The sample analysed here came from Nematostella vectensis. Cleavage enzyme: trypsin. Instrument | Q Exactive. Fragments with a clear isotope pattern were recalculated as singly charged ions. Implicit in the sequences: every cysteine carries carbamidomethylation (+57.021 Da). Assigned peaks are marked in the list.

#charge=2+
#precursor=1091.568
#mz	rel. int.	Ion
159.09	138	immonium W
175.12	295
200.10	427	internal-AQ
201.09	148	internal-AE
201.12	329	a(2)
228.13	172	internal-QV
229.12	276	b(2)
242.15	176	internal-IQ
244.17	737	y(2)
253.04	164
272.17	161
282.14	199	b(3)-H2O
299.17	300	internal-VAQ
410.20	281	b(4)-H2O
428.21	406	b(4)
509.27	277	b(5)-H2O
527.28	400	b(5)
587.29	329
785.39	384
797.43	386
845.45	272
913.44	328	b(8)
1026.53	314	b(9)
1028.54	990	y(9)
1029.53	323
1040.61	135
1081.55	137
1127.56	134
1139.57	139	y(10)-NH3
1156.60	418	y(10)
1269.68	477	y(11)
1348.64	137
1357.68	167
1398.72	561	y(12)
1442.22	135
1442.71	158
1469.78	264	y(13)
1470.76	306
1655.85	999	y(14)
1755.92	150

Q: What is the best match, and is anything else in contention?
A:
- EVAQVWAEIQPTMENLVPK - firm, 99%

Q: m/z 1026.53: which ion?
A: m/z 1026.53 = b(9); the first 9 residues (EVAQVWAEI), charge 1+.